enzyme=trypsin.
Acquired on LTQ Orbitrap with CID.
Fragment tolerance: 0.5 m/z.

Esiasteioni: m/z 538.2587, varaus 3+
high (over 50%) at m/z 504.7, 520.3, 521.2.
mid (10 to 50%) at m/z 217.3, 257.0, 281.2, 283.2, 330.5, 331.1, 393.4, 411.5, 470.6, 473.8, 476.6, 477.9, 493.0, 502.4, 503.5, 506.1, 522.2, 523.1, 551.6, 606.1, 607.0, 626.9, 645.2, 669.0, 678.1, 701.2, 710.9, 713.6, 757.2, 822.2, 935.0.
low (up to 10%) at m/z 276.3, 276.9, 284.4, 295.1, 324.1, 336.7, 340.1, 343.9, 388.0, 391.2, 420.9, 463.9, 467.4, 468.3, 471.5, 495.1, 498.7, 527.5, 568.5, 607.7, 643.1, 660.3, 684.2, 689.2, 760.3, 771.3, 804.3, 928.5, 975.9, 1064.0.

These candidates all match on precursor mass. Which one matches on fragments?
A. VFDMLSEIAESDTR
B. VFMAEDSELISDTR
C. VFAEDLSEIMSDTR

Option A: VFDMLSEIAESDTR. Ion types: b and y; matched: 12 for A, 5 for B and 5 for C.

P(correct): 0.99
Peak assignments:
y4	477.9
y6	678.1
y13^2	757.2
b4	493.0
b5	606.1
b7	822.2
b7^2	411.5
b9^2	503.5
b12^2	669.0
b3-H2O	343.9
b7-H2O	804.3
b12-H2O^2	660.3